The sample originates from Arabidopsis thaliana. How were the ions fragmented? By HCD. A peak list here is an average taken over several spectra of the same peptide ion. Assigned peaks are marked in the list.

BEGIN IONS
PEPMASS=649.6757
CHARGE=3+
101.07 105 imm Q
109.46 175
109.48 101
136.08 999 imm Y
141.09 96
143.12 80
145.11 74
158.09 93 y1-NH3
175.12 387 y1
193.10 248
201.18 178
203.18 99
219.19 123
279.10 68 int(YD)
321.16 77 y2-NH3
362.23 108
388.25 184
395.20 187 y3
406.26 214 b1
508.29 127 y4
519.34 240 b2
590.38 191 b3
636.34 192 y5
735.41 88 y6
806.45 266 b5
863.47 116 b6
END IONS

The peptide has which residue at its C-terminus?
That is arginine (R).

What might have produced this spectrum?
[+304.2054]-TLATDGYDAVQIGYR
Probability: 99%

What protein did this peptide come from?
Large ribosomal subunit protein uL3c (RPL3A, Q9SKX4), residues 94 to 108.

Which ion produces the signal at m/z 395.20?
It is y3 at m/z 395.20: the last 3 residues (GYR), charge 1+.

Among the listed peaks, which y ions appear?
y1, y3, y4, y5 and y6.